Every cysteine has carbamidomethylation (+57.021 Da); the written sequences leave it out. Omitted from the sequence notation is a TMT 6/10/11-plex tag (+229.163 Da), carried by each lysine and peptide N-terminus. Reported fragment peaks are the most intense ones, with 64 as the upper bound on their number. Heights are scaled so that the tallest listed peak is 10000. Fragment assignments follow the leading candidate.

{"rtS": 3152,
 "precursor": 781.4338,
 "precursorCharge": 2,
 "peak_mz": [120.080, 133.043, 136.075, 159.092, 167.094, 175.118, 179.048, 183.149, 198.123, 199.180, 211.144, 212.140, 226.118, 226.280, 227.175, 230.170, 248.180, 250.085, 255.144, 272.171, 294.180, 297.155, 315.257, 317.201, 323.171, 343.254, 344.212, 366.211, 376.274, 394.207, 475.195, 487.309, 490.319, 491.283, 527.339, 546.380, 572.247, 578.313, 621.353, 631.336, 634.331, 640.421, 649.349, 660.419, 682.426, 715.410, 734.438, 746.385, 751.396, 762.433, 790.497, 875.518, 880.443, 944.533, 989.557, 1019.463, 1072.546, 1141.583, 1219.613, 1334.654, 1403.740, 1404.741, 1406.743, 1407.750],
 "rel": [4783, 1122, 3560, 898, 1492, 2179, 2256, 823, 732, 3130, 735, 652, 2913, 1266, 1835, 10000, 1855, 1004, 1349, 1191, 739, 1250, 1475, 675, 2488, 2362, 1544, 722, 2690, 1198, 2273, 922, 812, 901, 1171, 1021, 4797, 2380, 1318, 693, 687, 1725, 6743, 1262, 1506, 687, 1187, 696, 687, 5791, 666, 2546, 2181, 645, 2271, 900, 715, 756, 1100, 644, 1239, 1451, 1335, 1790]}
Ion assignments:
120.080: F immonium
133.043: C(cam) immonium
175.118: y1
230.170: whole tag
255.144: y2-17
272.171: y2
315.257: a1
343.254: b1
490.319: b2
682.426: y6
751.396: b4
880.443: b5
1072.546: y9
1219.613: y10
Suggested sequence: LFTCEPITVPR - very strong, 99%
Precursor error: -0.4 ppm
Intensity explained: 27%
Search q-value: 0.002
Taxon: Homo sapiens
Specificity: one end was not made by the enzyme
Residues the ladder does not order: T3-C4, P6-V9

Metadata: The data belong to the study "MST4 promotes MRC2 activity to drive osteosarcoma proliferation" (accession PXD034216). The biological material was derived from Homo sapiens. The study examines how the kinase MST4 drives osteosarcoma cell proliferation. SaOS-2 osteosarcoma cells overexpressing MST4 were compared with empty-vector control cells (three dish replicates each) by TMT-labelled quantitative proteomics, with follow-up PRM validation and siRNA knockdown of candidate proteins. Conditions of this sample: strain: SaOS-2; material: osteosarcoma cells; tmt mix: MST4 overexpression and empty vector control, three replicates each. Digestion enzyme: trypsin. Spectra were recorded on Orbitrap Fusion using HCD fragmentation.